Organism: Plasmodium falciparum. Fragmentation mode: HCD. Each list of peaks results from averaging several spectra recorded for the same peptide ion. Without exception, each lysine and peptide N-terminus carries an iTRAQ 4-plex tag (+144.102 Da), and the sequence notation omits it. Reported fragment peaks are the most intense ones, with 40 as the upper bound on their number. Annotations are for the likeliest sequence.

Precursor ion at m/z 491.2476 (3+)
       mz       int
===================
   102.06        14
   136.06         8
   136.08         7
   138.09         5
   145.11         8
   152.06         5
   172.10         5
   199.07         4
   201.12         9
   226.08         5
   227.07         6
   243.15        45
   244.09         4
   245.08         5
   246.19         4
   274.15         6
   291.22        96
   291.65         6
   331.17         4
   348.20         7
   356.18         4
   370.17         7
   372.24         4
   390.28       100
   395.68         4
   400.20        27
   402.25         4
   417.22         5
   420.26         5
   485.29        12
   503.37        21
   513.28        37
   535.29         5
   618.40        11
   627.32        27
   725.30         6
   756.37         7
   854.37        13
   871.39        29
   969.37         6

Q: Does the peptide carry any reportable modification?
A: Yes, the following: phosphorylation on S3.

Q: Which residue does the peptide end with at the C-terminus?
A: That is lysine (K).

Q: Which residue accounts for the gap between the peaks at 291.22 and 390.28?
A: Spacing 99.06 -> valine (V), residue mass 99.07.

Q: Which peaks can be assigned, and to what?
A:
102.06 → immonium E
145.11 → whole tag
226.08 → internal-NE-H2O
227.07 → internal-ED-H2O
244.09 → internal-NE
245.08 → internal-ED
274.15 → b1
291.22 → y1
331.17 → b2
390.28 → y2
400.20 → b3-H3PO4
503.37 → y3
513.28 → b4-H3PO4
618.40 → y4
627.32 → b5-H3PO4
725.30 → b5
756.37 → b6-H3PO4
871.39 → b7-H3PO4
969.37 → b7

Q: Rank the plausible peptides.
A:
#1 EGS(ph)INEDIVK [firm, 99%]